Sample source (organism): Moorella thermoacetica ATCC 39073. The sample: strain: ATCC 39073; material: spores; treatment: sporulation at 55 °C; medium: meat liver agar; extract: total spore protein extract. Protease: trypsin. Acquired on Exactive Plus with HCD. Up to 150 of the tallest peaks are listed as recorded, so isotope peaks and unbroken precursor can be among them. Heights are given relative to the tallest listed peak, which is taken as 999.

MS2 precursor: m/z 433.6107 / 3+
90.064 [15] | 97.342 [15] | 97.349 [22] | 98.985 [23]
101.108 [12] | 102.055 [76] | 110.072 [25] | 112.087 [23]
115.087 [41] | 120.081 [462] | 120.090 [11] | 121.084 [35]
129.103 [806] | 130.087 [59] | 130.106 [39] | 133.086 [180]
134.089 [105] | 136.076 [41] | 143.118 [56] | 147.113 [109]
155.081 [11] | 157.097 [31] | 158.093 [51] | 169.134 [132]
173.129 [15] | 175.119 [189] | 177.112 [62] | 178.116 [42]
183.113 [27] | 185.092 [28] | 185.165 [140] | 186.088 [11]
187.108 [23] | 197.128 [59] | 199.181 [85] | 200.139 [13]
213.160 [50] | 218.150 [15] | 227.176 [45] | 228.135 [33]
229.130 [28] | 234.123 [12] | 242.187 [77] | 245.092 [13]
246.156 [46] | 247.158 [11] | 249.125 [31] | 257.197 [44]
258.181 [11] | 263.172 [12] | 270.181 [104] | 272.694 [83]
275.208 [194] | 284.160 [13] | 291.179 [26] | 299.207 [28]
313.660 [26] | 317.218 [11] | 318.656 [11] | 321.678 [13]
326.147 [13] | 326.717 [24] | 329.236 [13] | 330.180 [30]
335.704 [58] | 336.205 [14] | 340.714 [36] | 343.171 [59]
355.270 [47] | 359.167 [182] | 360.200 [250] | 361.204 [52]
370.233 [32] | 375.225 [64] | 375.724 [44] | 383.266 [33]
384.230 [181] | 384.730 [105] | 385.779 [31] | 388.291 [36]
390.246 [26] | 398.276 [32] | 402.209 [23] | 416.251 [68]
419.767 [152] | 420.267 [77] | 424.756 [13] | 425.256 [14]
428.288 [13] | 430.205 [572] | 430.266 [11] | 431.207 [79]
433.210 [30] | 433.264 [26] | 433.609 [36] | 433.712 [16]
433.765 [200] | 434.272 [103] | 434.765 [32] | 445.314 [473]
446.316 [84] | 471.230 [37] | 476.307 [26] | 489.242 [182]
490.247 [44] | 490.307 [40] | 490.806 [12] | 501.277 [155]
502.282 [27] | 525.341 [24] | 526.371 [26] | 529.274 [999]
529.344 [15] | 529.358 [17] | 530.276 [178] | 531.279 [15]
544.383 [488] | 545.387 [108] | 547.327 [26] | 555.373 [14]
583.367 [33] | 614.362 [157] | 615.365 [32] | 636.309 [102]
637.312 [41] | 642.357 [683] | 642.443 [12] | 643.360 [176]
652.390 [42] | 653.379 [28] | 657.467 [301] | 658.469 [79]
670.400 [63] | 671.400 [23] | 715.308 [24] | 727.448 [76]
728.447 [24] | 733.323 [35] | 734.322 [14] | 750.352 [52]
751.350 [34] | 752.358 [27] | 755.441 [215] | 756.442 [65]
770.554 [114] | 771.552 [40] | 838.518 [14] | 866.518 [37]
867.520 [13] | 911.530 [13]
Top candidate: RSDAVLLVGLKK [99%]
PTMs: none; Theoretical neutral mass: 1297.8082 Da; Mass error: +1.6 ppm; Matched intensity: 60%; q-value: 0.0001
Fragment assignments: Imm-K = 101.108, Imm-R-NH3 = 112.087, y1-H2O = 129.103, y1-NH3 = 130.087, y1-H2O isotope = 130.106, y1 = 147.113, VG internal = 157.097, VL-CO internal = 185.165, LL-CO internal = 199.181, VL internal = 213.160, LL internal = 227.176, LK internal = 242.187, y2-H2O = 257.197, y2-NH3 = 258.181, LVG internal = 270.181, y5^2 = 272.694, y2 = 275.208, GLK internal = 299.207, y6^2 = 329.236, b3 = 359.167, LLVG internal = 383.266, y7^2 = 385.779, y3 = 388.291, VGLK internal = 398.276, a4 = 402.209, y4-NH3 = 428.288, b4 = 430.205, b4 isotope = 431.207, parent^3 = 433.609, y4 = 445.314, y4 isotope = 446.316, a5 = 501.277, a5 isotope = 502.282, b5 = 529.274, b5 isotope = 530.276, b5 2nd isotope = 531.279, y5 = 544.383, y5 isotope = 545.387, a6 = 614.362, a6 isotope = 615.365, b6 = 642.357, b6 isotope = 643.360, y6 = 657.467, y6 isotope = 658.469, a7 = 727.448, a7 isotope = 728.447, b7 = 755.441, b7 isotope = 756.442, y7 = 770.554, y7 isotope = 771.552, b9 = 911.530